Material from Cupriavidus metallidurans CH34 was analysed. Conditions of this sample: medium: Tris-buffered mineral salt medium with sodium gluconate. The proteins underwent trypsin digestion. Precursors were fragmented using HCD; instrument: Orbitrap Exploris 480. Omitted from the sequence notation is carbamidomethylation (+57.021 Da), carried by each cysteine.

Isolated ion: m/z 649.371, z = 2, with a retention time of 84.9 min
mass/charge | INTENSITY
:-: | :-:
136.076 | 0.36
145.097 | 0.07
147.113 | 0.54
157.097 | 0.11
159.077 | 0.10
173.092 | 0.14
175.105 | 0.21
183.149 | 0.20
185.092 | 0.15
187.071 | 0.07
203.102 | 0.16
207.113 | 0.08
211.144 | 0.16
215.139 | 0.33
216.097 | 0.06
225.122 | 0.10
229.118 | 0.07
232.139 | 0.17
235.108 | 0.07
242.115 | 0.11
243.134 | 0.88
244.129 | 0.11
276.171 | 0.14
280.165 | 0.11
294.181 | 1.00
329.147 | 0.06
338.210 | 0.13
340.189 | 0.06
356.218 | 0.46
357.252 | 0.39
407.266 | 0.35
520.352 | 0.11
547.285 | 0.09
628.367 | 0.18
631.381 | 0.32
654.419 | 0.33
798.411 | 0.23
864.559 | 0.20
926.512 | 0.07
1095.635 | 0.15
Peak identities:
y1+ +K	147.11
y3+ +PL	357.25
y6+ +PSI	654.42
y8+ +PL	864.56
y11+ +GSS	1095.64
b2+ +TT	203.10
b2-H2O+	185.09
b3-H2O+	242.12
b4-H2O+	329.15
a2+	175.11
Sequence: TTGSSPLPSIPLK
Confidence in the match: 0.90
Modifications: none
Calculated mass: 1296.7289 Da
Share of listed intensity explained: 27%
Species: Cupriavidus metallidurans
Stretches of unproven order: G3-S5, P6-L7, P8-I10, P11-L12